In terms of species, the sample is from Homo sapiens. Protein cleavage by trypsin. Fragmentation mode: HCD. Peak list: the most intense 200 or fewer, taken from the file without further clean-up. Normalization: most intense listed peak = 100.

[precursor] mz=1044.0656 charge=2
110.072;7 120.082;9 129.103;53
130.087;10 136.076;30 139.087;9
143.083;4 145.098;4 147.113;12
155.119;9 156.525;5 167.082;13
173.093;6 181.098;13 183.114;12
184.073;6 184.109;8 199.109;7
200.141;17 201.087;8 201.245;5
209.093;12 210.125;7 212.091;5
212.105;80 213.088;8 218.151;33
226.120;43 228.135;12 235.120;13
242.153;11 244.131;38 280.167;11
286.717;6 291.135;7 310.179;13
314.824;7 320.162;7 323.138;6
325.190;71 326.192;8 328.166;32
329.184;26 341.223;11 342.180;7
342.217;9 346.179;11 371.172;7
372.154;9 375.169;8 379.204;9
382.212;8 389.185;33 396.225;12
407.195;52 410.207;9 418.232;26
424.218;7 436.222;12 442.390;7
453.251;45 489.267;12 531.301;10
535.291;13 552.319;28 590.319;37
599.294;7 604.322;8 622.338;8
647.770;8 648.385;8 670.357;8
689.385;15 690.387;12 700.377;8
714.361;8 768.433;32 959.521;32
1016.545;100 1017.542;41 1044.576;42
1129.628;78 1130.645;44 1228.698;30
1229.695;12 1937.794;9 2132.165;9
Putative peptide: DKYPNLQVIGGNVVTAAQ(+0.98)AK
Chance of being right: 99%
Elemental formula: C92H151N25O30
Theoretical neutral mass: 2086.1059 Da
Cleavages seen: 12 of 19
Stretches of unproven order: D1-K2, P4-Q7, G11-V13, A17-Q18
Peak annotations:
129.103: y_1-H2O
130.087: y_1-NH3
136.076: immonium Y
143.083: internal AA
145.098: internal TA-CO
147.113: y_1
173.093: internal TA
184.109: internal PN-CO
200.141: y_2-H2O
201.087: internal AQ(+0.98)
212.105: internal PN
218.151: y_2
226.120: b_2-H2O
228.135: internal NL
242.153: internal LQ
244.131: b_2
325.190: internal PNL
326.192: internal PNL+i
328.166: internal GGNV
329.184: y_3-H2O
341.223: internal LQV
342.180: internal IGGN
375.169: internal YPN
389.185: b_3-H2O
407.195: b_3
418.232: y_4
453.251: internal PNLQ
489.267: y_5
552.319: internal PNLQV
590.319: y_6
689.385: y_7
690.387: y_7+i
959.521: y_10
1016.545: y_11
1017.542: y_11+i
1129.628: y_12
1228.698: y_13
1229.695: y_13+i